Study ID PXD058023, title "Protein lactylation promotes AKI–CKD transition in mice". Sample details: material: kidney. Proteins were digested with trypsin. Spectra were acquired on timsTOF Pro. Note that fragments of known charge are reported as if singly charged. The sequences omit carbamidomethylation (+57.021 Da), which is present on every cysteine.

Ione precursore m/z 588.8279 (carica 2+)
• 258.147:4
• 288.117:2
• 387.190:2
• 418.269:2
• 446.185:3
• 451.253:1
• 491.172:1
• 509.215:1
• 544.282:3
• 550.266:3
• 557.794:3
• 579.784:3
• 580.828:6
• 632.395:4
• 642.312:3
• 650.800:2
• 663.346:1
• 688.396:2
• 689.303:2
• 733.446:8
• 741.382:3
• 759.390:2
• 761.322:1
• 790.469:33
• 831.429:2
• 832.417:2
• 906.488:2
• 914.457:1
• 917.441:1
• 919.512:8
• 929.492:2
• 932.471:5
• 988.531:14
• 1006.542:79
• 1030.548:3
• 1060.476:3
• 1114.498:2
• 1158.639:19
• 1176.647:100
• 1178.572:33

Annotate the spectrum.
418.269 -> y4 | 632.395 -> y5 | 733.446 -> y6 | 790.469 -> y7 | 919.512 -> y8 | 1006.542 -> y9 | 258.147 -> b3 | 387.190 -> b4 | 759.390 -> b7 | 929.492 -> b9 | 1030.548 -> b10 | 451.253 -> y8-H2O^2 | 988.531 -> y9-H2O | 741.382 -> b7-H2O | 1176.647 -> precursor | 288.117 -> int(EGT)

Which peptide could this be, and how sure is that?
#1 AVSEGTK[hydroxyisobutyryl]AVTK	highly likely

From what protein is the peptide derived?
H2B.U histone 2 (H2bu2, Q9D2U9), residues 111 to 121 (other genes whose proteins hold it: 14).

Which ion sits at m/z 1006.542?
At m/z 1006.542: y9, corresponding to the last 9 residues (SEGTKAVTK), charge 1+.

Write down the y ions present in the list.
y4, y5, y6, y7, y8 and y9.